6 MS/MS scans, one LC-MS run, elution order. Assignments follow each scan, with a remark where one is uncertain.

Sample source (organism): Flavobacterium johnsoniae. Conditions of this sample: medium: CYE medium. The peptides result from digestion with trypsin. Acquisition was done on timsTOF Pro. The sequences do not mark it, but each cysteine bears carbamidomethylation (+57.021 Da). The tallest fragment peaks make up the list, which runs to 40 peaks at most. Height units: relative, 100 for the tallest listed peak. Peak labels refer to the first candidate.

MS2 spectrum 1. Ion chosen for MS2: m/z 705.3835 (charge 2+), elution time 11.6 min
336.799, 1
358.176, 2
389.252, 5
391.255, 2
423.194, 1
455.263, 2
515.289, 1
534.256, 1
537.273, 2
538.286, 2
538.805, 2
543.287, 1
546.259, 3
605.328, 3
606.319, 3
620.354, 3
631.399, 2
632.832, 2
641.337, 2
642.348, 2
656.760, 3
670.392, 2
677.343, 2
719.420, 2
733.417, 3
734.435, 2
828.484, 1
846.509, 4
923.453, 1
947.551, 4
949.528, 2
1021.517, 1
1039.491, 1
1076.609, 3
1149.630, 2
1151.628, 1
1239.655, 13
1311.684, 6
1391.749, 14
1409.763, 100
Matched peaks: 389.252 y_3, 605.328 y_5, 733.417 y_6, 846.509 y_7, 947.551 y_8, 1076.609 y_9, 538.805 y_9²⁺, 1239.655 y_10, 677.343 b_6, 1021.517 b_9, 1149.630 b_10, 828.484 y_7-H2O, 546.259 b_5-H2O, 1409.763 p, 358.176 int DKN
Proposed sequence: VAYETLKTDKNK
Estimated probability: 99%

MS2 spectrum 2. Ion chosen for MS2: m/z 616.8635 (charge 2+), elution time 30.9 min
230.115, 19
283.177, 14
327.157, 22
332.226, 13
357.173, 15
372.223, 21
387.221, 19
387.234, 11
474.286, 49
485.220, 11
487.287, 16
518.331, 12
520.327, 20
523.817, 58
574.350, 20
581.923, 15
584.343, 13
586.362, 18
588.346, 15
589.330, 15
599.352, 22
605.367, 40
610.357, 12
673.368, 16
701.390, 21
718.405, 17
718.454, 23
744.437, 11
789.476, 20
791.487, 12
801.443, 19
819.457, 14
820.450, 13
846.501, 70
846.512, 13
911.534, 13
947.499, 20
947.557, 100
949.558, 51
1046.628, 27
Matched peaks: 332.226 y_3, 518.331 y_5, 605.367 y_6, 718.454 y_7, 789.476 y_8, 846.501 y_9, 947.557 y_10, 474.286 y_10²⁺, 1046.628 y_11, 523.817 y_11²⁺, 387.221 b_4, 588.346 y_6-NH3, 610.357 b_7-H2O, 230.115 int TGA
Proposed sequence: SVVTGAISSVKGK
Estimated probability: 99%

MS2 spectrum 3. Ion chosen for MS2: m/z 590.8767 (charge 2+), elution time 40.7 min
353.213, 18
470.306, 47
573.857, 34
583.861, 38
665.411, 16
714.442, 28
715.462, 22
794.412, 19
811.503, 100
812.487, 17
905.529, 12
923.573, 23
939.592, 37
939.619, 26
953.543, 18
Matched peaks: 714.442 y_6, 811.503 y_7, 939.592 y_8, 470.306 y_8²⁺, 353.213 b_3-NH3
Proposed sequence: LQKPVVLIDR
Estimated probability: 90%

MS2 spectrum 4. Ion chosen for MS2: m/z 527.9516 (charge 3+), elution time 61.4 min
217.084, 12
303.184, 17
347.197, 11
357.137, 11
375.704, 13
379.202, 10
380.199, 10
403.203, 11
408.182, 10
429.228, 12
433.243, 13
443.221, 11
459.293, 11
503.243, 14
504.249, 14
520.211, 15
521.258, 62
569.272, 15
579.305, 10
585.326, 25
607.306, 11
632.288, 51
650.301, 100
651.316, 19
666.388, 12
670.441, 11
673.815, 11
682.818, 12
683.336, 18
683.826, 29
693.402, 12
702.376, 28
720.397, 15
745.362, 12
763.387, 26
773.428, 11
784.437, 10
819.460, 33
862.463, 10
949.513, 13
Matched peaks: 521.258 y_5, 650.301 y_6, 763.387 y_7, 862.463 y_8, 720.397 b_6, 819.460 b_7, 632.288 y_6-H2O, 403.203 b_3-H2O, 702.376 b_6-H2O, 217.084 int ES
Proposed sequence: YKEVLSVLESATDK
Estimated probability: 90%

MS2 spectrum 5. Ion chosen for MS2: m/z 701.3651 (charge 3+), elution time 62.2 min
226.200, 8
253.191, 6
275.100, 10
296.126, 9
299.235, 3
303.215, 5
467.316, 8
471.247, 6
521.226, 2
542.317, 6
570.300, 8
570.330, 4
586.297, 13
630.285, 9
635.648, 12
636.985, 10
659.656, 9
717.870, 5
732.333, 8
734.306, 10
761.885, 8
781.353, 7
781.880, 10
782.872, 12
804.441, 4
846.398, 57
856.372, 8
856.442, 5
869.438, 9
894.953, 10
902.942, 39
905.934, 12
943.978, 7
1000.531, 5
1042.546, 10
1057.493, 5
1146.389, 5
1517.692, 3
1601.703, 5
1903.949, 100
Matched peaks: 303.215 y_2, 1042.546 y_8, 586.297 y_9²⁺, 781.880 y_12²⁺, 846.398 y_13²⁺, 902.942 y_14²⁺, 1903.949 y_15, 943.978 y_15-NH3²⁺, 471.247 int VIEE, 521.226 int EEVY
Proposed sequence: VVVIEEVYEGEYFKDKR
Estimated probability: 90%

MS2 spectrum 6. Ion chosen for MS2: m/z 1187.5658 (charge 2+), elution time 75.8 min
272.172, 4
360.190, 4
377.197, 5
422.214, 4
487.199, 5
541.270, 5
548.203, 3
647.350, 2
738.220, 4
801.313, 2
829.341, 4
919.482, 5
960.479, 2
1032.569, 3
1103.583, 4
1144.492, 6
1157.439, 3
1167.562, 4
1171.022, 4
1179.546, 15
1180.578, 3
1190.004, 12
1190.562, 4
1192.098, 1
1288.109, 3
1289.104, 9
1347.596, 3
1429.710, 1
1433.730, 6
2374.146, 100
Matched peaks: 647.350 y_6, 541.270 b_4, 1144.492 b_10, 360.190 b_3-H2O, 2374.146 p
Proposed sequence: LTYYEGTNMAQAAAELSALSNR
Estimated probability: 60%
Alternative assignments: something else (confidence 40%)